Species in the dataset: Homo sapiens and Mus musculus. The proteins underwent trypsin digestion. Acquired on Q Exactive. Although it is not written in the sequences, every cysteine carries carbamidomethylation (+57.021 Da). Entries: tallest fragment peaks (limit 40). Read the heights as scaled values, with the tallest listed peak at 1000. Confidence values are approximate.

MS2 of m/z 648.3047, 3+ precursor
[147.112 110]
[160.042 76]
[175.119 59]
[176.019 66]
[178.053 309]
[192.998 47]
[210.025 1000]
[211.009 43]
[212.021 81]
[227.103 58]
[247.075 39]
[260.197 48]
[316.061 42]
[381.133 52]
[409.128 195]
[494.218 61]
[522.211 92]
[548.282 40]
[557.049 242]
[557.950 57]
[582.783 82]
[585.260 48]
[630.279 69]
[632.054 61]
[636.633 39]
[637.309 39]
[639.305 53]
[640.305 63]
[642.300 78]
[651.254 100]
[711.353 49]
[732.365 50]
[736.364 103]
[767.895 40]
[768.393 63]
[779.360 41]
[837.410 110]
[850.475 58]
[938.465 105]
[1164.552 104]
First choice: CQ(-nh3)HLEKPETTSTCQLK [favoured, 75%]
Observed mass: 1941.892 Da
Annotation: y1 = 147.112, y2 = 260.197, a3 = 381.133, b3 = 409.128, b8-H2O^2 = 494.218, b4 = 522.211, y4 = 548.282, y14^3 = 557.950, y10^2 = 582.783, precursor-H2O^3 = 642.300, b5 = 651.254, y12^2 = 711.353, y6 = 736.364, y13^2 = 767.895, y13^2 13C = 768.393, b6 = 779.360, y7 = 837.410, y8 = 938.465, y10 = 1164.552